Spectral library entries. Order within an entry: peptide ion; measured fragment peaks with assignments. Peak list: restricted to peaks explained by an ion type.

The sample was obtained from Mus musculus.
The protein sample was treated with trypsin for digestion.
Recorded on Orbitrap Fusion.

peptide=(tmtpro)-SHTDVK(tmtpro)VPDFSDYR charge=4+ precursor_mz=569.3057
{110.072, 16} [immonium H]
{120.081, 6} [immonium F]
{136.076, 10} [immonium Y]
{158.093, 5} [y1-NH3]
{175.119, 15} [y1]
{185.092, 5} [int. PD-CO]
{213.088, 20} [int. PD]
{217.083, 6} [int. TD]
{235.108, 4} [int. FS]
{265.157, 20} [b2++]
{305.216, 48} [tag ion]
{306.676, 11} [b3-H2O++]
{315.681, 18} [b3++]
{321.157, 8} [y2-NH3]
{338.183, 100} [y2]
{350.137, 4} [int. DFS]
{360.157, 4} [int. PDF]
{364.190, 46} [b4-H2O++]
{364.253, 4} [a1]
{373.195, 100} [b4++]
{392.248, 36} [b1]
{426.257, 27} [b6+++]
{501.312, 7} [a2]
{504.385, 5} [int. VK(tmtpro)-CO]
{529.307, 14} [b2]
{532.380, 8} [int. VK(tmtpro)]
{540.243, 5} [y4]
{638.882, 9} [b6++]
{647.406, 6} [int. DVK(tmtpro)]
{687.312, 37} [y5]
{715.886, 6} [y9++]
{745.383, 14} [b4]
{748.456, 6} [int. TDVK(tmtpro)]
{802.338, 15} [y6]
{881.380, 5} [y7-H2O]
{899.392, 61} [y7]
{998.456, 5} [y8]
Probability: 99%